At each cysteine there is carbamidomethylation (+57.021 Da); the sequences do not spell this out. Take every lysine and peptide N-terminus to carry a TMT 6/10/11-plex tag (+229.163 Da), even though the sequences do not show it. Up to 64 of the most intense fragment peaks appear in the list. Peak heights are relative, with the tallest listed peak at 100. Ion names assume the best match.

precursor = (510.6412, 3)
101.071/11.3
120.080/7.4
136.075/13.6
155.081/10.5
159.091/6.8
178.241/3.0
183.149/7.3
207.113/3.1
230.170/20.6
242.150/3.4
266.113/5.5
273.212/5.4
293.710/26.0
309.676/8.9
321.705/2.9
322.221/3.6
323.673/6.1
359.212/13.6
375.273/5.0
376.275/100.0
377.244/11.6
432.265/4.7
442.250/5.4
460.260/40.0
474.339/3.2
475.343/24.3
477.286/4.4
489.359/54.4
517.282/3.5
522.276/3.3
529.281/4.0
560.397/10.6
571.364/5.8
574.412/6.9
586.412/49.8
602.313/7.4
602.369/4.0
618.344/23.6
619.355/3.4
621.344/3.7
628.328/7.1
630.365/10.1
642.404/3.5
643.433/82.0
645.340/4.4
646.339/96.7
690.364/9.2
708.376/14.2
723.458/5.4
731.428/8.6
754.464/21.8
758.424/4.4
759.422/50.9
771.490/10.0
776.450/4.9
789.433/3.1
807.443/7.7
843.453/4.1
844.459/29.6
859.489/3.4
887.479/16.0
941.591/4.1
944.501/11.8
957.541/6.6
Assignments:
101.071: Q immonium
155.081: GP internal
159.091: W immonium
230.170: cleaved tag
242.150: LQ internal
293.710: y3++
322.221: y4++
359.212: b1
376.275: y1
432.265: a2
442.250: b2-H2O
460.260: b2
489.359: y2
586.412: y3
618.344: a3
628.328: b3-H2O
643.433: y4
646.339: b3
731.428: a4
754.464: y5-NH3
759.422: b4
771.490: y5
859.489: a5
887.479: b5
944.501: b6
Proposed sequence: ETWLQGPLK
Match confidence: 99%
Alternative assignments: none found
Modified residues: only the fixed ones; Mass error: -0.1 ppm; Share of listed intensity explained: 71%; Backbone bonds with an ion: 8 of 8; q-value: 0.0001; Measured neutral mass: 1528.902 Da; Stretches of unproven order: none

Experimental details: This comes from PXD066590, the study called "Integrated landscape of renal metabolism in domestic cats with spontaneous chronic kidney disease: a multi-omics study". The biological material was derived from Felis catus. The sample: material: kidney medulla. Protein cleavage by trypsin. Data were collected on Orbitrap Fusion Lumos.